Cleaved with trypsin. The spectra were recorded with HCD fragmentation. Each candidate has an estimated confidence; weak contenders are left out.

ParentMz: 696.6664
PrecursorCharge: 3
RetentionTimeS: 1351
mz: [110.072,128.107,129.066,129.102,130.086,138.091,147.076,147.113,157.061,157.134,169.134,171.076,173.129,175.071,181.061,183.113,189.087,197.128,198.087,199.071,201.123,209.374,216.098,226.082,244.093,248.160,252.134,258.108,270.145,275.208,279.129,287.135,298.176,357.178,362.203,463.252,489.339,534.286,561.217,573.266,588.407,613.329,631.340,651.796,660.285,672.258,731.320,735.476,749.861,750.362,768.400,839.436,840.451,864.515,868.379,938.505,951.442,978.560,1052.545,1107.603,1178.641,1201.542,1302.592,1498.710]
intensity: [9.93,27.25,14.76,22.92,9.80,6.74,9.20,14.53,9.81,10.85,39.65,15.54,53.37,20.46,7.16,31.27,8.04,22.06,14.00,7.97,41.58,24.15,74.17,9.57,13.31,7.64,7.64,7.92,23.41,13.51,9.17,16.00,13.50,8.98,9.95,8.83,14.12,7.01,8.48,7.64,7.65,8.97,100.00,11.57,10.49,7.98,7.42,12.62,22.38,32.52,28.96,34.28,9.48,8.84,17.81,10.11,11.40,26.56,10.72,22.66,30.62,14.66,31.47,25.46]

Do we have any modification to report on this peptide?
Yes. The peptide carries the following: methylthio (MMTS) blocking on C10.

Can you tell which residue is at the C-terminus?
That is lysine (K).

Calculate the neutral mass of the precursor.
It comes to 2086.977 Da, via (m/z − 1.00728) × 3.

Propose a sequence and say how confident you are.
* VTSSSQPVTC[+45.9877]NVAHPATNTK 0.99

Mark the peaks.
* 631.340 = y6
* 216.098 = internal-SQ
* 173.129 = a2
* 201.123 = b2
* 169.134 = internal-PV-CO
* 839.436 = y8
* 750.362 = y14^2 isotope
* 1302.592 = y12
* 183.113 = b2-H2O
* 768.400 = y7
* 1498.710 = y14
* 270.145 = b3-H2O
* 129.102 = y1-H2O
* 749.861 = y14^2
* 197.128 = internal-PV
* 175.071 = internal-SS
* 287.135 = internal-ATN
* 171.076 = internal-TS-H2O
* 1201.542 = y11
* 147.113 = y1
* 198.087 = internal-SQ-H2O
* 298.176 = internal-PVT
* 651.796 = y12^2
* 1052.545 = y10
* 660.285 = internal-PVTC[+45.9877]NV
* 938.505 = y9
* 362.203 = y3
* 110.072 = imm. H
* 157.061 = internal-SS-H2O
* 130.086 = y1-NH3
* 147.076 = internal-SS-CO
* 357.178 = b4-H2O
* 613.329 = y6-H2O
* 463.252 = y4
* 561.217 = internal-PVTC[+45.9877]N
* 189.087 = internal-TS
* 248.160 = y2
* 534.286 = y5

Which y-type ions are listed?
y1, y2, y3, y4, y5, y6, y7, y8, y9, y10, y11, y12 and y14.

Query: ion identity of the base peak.
The ion observed at m/z 631.340 is y6. It represents the last 6 residues (PATNTK), charge 1+.

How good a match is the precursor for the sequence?
Calculated m/z 696.6665 implies an error of -0.1 ppm.

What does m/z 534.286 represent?
m/z 534.286 is identified as y5, representing the last 5 residues (ATNTK), charge 1+.